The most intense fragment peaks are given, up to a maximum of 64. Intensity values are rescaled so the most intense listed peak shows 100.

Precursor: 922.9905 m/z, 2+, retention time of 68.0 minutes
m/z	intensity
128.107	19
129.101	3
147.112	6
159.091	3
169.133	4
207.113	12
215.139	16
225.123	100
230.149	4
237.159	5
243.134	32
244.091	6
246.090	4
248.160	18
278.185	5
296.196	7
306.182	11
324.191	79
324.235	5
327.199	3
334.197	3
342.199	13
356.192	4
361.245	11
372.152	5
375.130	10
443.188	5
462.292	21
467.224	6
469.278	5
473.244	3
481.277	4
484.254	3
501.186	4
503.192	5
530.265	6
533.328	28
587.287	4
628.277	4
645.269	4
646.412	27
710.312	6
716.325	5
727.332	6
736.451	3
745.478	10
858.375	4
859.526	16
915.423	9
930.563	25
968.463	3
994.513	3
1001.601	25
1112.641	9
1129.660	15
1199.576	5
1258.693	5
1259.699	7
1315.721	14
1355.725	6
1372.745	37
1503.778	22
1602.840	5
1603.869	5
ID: (ac)-ISVMGGEQAANVLATITK, favoured
Marked peaks: 147.112 is y1, 248.160 is y2, 361.245 is y3, 462.292 is y4, 533.328 is y5, 646.412 is y6, 745.478 is y7, 859.526 is y8, 930.563 is y9, 1001.601 is y10, 1129.660 is y11, 1258.693 is y12, 1315.721 is y13, 1372.745 is y14, 1503.778 is y15, 1602.840 is y16, 243.134 is b2, 342.199 is b3, 473.244 is b4, 530.265 is b5, 587.287 is b6, 716.325 is b7, 915.423 is b9, 1199.576 is b12, 129.101 is y1-H2O, 230.149 is y2-H2O, 1112.641 is y11-NH3, 1355.725 is y14-NH3, 225.123 is b2-H2O, 324.191 is b3-H2O, 968.463 is b10-H2O, 128.107 is a1, 215.139 is a2, 244.091 is GGE internal, 246.090 is MGG internal, 356.192 is AANV internal, 372.152 is GGEQ internal, 375.130 is MGGE internal, 1259.699 is y12 isotope

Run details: Digestion enzyme: trypsin. Setup: Orbitrap Fusion Lumos, HCD.